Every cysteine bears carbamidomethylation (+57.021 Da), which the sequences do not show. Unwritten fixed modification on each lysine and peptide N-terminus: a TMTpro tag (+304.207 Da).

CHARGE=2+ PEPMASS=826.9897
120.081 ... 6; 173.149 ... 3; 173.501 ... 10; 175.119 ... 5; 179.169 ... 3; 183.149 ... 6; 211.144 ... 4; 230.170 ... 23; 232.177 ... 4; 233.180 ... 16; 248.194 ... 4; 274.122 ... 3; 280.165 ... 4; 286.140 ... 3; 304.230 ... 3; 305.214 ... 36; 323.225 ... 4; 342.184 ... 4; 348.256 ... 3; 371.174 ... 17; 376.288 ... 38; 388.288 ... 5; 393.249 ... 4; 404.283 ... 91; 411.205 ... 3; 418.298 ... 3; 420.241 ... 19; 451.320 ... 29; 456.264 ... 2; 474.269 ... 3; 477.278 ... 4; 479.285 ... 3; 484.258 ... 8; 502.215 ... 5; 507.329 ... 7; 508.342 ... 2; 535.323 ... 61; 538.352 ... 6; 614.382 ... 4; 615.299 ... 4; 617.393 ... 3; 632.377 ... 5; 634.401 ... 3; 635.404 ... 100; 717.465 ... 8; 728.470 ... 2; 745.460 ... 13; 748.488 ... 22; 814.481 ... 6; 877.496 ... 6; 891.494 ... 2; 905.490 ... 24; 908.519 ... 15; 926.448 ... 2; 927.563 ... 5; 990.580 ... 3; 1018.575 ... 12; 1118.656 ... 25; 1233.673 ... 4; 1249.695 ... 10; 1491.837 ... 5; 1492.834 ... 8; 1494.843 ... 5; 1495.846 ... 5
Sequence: VMPICLPSK, 99%
Chemical formula: C62[13C]14H131N13[15N]4O18S2; Theoretical neutral mass: 1651.9651 Da; Error: -0.1 ppm; Share of listed intensity explained: 74%; Organism: Rattus norvegicus; Precursor neutral mass: 1651.965 Da
Fragment matches: 635.404: y(3)+, 404.283: b(1)+, 535.323: b(2)+, 376.288: a(1)+, 305.214: intact tag, 451.320: y(1)+, 1118.656: y(7)+, 905.490: b(5)+, 748.488: y(4)+, 371.174: int(PIC), 908.519: y(5)+, 745.460: b(4)+, 1018.575: b(6)+, 1249.695: y(8)+, 717.465: a(4)+, 484.258: int(PICL), 507.329: a(2)+, 877.496: a(5)+, 538.352: y(2)+, 183.149: int(PI-CO), 632.377: b(3)+, 502.215: int(MPIC), 211.144: int(PI), 342.184: int(MPI), 274.122: int(IC), 990.580: a(6)+, 617.393: y(3)-H2O+, 891.494: y(5)-NH3+

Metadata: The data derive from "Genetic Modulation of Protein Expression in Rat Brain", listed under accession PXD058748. Species of origin: Rattus norvegicus. Recorded for this sample: material: whole brain. For digestion, trypsin was used. Run on Orbitrap Fusion, fragmented with HCD.